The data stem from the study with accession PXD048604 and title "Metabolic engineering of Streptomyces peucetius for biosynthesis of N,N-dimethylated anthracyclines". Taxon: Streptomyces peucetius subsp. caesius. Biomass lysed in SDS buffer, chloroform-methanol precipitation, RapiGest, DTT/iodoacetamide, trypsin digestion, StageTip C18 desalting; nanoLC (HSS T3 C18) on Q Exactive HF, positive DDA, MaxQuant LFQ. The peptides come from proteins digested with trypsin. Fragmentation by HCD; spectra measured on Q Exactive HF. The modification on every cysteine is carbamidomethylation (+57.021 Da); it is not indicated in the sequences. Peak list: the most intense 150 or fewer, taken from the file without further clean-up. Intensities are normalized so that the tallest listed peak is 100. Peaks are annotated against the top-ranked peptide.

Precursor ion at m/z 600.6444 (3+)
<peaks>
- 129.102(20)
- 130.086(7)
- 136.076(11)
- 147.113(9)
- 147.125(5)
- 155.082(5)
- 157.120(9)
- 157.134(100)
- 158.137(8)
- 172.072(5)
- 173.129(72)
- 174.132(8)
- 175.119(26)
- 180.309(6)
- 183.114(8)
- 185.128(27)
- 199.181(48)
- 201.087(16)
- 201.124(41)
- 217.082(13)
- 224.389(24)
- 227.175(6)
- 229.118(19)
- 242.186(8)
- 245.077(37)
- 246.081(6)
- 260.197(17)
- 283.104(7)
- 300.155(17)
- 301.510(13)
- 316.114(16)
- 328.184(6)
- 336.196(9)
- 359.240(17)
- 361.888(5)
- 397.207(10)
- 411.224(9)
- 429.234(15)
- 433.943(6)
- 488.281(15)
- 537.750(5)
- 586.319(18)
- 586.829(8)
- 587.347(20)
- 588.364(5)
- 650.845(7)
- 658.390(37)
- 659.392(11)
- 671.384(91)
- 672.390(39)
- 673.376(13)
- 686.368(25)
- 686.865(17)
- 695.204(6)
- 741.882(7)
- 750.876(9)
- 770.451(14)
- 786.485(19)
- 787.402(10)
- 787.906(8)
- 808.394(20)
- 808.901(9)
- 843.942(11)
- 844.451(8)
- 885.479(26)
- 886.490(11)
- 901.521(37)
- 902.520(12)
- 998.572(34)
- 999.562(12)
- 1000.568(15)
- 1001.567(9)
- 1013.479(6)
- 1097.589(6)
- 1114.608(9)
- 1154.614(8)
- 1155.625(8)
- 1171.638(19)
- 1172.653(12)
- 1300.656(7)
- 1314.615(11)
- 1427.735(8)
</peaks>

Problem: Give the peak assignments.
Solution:
175.119: y1+
359.240: y3+
488.281: y4+
587.347: y5+
658.390: y6+
786.485: y7+
901.521: y8+
1000.568: y9+
1114.608: y10+
1171.638: y11+
586.319: y11++
650.845: y12++
686.368: y13++
750.876: y14++
808.394: y15++
185.128: b2+
300.155: b3+
1097.589: y10-NH3+
1154.614: y11-NH3+
741.882: y14-H2O++
157.134: a2+
316.114: int. DEA
158.137: a2+ iso1
659.392: y6+ iso1
686.865: y13++ iso1
808.901: y15++ iso1
902.520: y8+ iso1
1001.567: y9+ iso1
1155.625: y11-NH3+ iso1

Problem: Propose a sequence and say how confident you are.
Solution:
* ALDEAEGNVDKAVEALR (secure, 99%)

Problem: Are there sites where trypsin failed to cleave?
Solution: After K11; 1 in total.

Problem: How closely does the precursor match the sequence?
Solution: The calculated m/z comes out at 600.6426, for an error of +2.9 ppm.

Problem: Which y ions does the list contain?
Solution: y1, y3, y4, y5, y6, y7, y8, y9, y10, y11, y12, y13, y14 and y15.

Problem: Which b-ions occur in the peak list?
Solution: b2 and b3.